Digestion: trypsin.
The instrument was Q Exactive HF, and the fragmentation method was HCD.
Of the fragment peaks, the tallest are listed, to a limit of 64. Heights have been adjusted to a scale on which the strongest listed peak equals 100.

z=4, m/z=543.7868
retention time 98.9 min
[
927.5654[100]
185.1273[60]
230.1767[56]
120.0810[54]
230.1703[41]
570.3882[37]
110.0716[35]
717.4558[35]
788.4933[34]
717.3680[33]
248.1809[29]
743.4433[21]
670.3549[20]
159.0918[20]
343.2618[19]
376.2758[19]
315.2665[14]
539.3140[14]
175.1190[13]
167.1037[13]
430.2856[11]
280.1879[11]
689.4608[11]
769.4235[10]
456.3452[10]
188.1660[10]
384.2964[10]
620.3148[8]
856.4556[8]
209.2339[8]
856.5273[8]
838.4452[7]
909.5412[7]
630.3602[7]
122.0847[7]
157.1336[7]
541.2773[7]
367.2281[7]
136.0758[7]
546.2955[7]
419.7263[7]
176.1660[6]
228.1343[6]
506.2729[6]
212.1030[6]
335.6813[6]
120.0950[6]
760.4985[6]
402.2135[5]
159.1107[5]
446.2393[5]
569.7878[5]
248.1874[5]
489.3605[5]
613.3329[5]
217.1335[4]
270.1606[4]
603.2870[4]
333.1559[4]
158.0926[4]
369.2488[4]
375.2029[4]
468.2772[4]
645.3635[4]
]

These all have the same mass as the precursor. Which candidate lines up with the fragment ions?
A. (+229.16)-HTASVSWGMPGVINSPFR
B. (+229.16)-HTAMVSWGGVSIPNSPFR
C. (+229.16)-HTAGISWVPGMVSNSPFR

Which one? B, (+229.16)-HTAMVSWGGVSIPNSPFR. b and y ions matched in the spectrum: 7 for A, 12 for B and 7 for C.

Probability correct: 99%
Fragment ions: y1 175.1190 | y4 506.2729 | y5 620.3148 | y6 717.3680 | b1 367.2281 | b2 468.2772 | b3 539.3140 | b3^2 270.1606 | b4 670.3549 | b4^2 335.6813 | b5 769.4235 | b6 856.4556 | y1-NH3 158.0926 | y3-NH3 402.2135 | y5-NH3 603.2870 | b6-H2O 838.4452 | b6-H2O^2 419.7263 | b8-H2O^2 541.2773 | b9-H2O^2 569.7878 | imm(H) 110.0716 | imm(F) 120.0810 | imm(W) 159.0918 | cleaved tag 230.1703